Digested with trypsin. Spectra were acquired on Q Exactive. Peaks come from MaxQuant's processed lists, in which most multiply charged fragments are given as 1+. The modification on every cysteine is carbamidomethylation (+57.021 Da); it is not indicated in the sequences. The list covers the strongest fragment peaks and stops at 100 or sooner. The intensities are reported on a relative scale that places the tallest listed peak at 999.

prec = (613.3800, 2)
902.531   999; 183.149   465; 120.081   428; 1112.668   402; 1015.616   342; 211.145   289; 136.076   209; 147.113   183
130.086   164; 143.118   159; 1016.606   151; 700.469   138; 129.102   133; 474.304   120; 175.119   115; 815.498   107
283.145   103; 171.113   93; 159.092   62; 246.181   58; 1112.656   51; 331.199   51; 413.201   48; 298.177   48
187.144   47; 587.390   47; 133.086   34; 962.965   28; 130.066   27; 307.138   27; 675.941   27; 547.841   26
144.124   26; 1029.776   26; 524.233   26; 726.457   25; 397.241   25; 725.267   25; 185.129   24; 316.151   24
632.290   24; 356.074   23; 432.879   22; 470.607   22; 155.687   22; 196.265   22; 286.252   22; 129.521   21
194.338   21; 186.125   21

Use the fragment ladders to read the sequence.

Precursor m/z = 613.3800, charge = 2+, neutral mass = 1224.745 Da.

In the y series, reading runs from the C-terminus and begins at water plus a proton (19.018):
y1 175.119: +156.101 = R
y ion 474.304: +299.185 = an unread stretch
y ion 587.390: +113.086 = L/I
y ion 700.469: +113.079 = L/I
y ion 815.498: +115.029 = D
y ion 902.531: +87.033 = S
y ion 1015.616: +113.085 = L/I
y ion 1112.668: +97.052 = P
Last y -> MH+ (whole peptide): 113.08 = L/I

From these steps alone: LPLSDLL<gap 299.185>R. Any L could be I.

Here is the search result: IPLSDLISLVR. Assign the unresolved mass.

SLV weighs 299.185, for the gap of 299.185.
Its calculated mass is 1224.744 Da, and the precursor gives 1224.745.

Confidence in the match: 99%
Peak identities:
* 175.119 = y1
* 474.304 = y4
* 587.390 = y5
* 700.469 = y6
* 815.498 = y7
* 902.531 = y8
* 1015.616 = y9
* 1112.668 = y10
* 211.145 = b2
* 183.149 = a2
* 298.177 = internal-PLS
* 316.151 = internal-LSD
* 413.201 = internal-PLSD